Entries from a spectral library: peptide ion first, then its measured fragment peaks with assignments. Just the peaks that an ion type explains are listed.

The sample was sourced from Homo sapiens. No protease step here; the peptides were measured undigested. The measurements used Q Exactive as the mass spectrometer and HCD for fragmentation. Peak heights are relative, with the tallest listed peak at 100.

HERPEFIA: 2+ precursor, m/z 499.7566
70.07 -> 5 = Imm-P,
86.10 -> 100 = Imm-L/I,
90.06 -> 9 = y1,
102.06 -> 3 = Imm-E,
110.07 -> 32 = Imm-H,
120.08 -> 10 = Imm-F,
203.14 -> 11 = y2,
233.16 -> 3 = internal-FI-28,
239.11 -> 3 = a2,
249.10 -> 1 = b2-18,
261.16 -> 1 = internal-FI,
267.11 -> 6 = b2,
325.16 -> 17 = b5(2+),
398.69 -> 52 = b6(2+),
423.21 -> 3 = b3,
455.23 -> 31 = b7(2+),
490.75 -> 3 = parent-18(2+),
649.30 -> 15 = b5,
732.40 -> 7 = y6,
768.38 -> 8 = a6,
779.35 -> 3 = b6-17,
796.37 -> 60 = b6,
861.45 -> 15 = y7,
909.46 -> 5 = b7
Confidence: 0.99

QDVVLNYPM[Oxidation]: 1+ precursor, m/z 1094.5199
86.10 -> 9 = Imm-L/I,
101.07 -> 4 = a1,
166.05 -> 4 = y1,
199.11 -> 3 = y2-64,
228.13 -> 5 = internal-LN,
244.09 -> 7 = b2,
263.11 -> 100 = y2,
314.17 -> 6 = internal-DVV,
327.20 -> 7 = internal-VLN,
343.16 -> 22 = b3,
391.20 -> 5 = internal-LNY,
424.22 -> 3 = b4-18,
425.20 -> 18 = b4-17,
426.17 -> 31 = y3,
427.25 -> 5 = internal-DVVL,
442.23 -> 16 = b4,
490.27 -> 4 = internal-VLNY,
523.19 -> 3 = y4-17,
527.32 -> 5 = a5,
537.31 -> 3 = b5-18,
538.29 -> 10 = b5-17,
540.21 -> 7 = y4,
555.31 -> 8 = b5,
651.35 -> 7 = b6-18,
669.36 -> 11 = b6,
804.43 -> 6 = a7,
814.41 -> 14 = b7-18,
815.39 -> 46 = b7-17,
832.42 -> 15 = b7
Confidence: 0.99